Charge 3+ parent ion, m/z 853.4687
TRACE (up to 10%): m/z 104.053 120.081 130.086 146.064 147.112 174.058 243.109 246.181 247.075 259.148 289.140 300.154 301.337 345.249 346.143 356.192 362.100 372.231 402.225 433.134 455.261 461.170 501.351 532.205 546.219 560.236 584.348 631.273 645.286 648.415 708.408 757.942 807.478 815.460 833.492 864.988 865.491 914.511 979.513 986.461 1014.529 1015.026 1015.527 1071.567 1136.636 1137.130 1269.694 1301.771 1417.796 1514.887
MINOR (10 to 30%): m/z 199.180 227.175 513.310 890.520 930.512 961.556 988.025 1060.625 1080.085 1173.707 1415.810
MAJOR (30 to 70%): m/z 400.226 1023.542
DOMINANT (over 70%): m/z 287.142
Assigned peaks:
287.142 b2
400.226 b3
1023.542 y19²⁺
1080.085 y20²⁺
961.556 y9
988.025 y18²⁺
1060.625 y10
513.310 b4
890.520 y8
1415.810 y13
930.512 y17²⁺
199.180 LL-CO internal
1173.707 y11
227.175 LL internal
807.478 y15²⁺
865.491 y16²⁺ M+1
372.231 a3
1137.130 y21²⁺ M+1
864.988 y16²⁺
362.100 DMD internal
757.942 y14²⁺
1514.887 y14
708.408 y13²⁺
1136.636 y21²⁺
147.112 y1
1015.527 y19-NH3²⁺ M+1
1301.771 y12
461.170 DMDV internal
833.492 y7
174.058 b1
1071.567 y20-NH3²⁺
300.154 LAD internal
1015.026 y19-NH3²⁺
246.181 y2
356.192 NQL internal
584.348 b5
501.351 y4
648.415 y5
120.081 F immonium
346.143 MDV internal
979.513 y18-NH3²⁺
247.075 DM internal
455.261 VNQL internal
1014.529 y19-H2O²⁺
345.249 y3
146.064 a1
259.148 a2
243.109 NQ internal
104.053 M immonium
130.086 y1-NH3
Peptide call: [Acetyl]-MLLLADMDVVNQLVAGGQFRVVK (confidence 99%)
Modifications: acetylation on the N-terminus | Error: +3.2 ppm | Precursor neutral mass: 2557.384 Da | Order taken from the database: G17-Q18

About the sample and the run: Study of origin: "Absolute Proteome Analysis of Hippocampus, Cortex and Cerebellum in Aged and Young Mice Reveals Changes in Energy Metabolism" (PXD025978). Organism of origin: Mus musculus. Recorded for this sample: strain: C57BL/10J; extract: SDS lysate, MED FASP LysC and trypsin digest. Digestion was done with trypsin. Fragmentation was carried out by HCD, with Q Exactive HF as the instrument.